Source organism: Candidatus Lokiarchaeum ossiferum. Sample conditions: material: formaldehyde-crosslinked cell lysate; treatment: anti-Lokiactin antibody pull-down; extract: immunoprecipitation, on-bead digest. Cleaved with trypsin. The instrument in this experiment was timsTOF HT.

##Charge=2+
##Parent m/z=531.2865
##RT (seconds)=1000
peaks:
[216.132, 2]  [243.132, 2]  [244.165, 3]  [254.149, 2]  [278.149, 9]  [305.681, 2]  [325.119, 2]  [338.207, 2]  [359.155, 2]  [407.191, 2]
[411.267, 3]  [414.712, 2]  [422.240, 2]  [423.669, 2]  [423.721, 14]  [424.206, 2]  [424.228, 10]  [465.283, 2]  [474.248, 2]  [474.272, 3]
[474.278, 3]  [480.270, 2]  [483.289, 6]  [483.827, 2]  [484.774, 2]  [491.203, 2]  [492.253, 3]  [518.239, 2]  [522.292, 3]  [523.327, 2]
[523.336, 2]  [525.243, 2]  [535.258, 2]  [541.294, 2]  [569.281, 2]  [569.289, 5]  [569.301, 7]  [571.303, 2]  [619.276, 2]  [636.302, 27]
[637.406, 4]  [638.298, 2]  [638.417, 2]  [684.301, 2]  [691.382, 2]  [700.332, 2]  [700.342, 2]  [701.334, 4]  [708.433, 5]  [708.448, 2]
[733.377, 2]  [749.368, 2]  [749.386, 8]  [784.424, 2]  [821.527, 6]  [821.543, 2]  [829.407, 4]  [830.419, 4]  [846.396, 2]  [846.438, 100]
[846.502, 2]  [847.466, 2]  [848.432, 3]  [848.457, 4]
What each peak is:
m/z 278.149: y2
m/z 407.191: y3
m/z 535.258: y4
m/z 636.302: y5
m/z 749.386: y6
m/z 846.438: y7
m/z 423.721: y7(2+)
m/z 216.132: b2
m/z 784.424: b7
m/z 619.276: y5-NH3
m/z 829.407: y7-NH3
m/z 414.712: y7-H2O(2+)
m/z 359.155: internal-TQE
m/z 569.289: internal-PITQE
m/z 700.332: internal-PITQEM
Top hit: SKPITQEMK
Probability correct: 99%
Lower-ranked matches: n/a
Formula: C45H80N12O15S
Monoisotopic mass: 1060.5587 Da
Precursor mass error: -0.2 ppm
Matched intensity: 58%
Backbone bonds with an ion: 6 of 8
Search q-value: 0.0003
Protein match: Tungsten-containing aldehyde ferredoxin oxidoreductase (NEF87_000081, A0ABY6HJT9)
Taxon: Candidatus Lokiarchaeum
Measured neutral mass: 1060.558 Da
Order taken from the database: S1-K2, M8-K9